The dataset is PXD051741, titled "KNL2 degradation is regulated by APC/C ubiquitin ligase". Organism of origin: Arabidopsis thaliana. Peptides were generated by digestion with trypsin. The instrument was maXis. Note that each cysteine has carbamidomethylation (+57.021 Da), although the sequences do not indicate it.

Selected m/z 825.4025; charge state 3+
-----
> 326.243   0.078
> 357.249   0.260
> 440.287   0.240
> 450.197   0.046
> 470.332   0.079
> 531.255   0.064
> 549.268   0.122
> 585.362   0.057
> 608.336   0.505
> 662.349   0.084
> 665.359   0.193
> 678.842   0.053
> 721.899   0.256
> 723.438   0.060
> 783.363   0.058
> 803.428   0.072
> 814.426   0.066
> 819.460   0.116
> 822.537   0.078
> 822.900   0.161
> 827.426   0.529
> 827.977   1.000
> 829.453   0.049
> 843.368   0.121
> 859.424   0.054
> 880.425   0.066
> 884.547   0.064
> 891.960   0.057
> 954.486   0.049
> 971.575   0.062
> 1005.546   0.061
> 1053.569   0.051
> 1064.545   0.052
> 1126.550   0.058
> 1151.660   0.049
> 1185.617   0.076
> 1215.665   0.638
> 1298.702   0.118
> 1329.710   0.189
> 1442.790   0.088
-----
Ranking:
1) QLPATVISTVAQDSGYGTSM(+15.99)FER 60%
Observed mass: 2473.186 Da
Assigned peaks: 843.368 (y7), 723.438 (b7)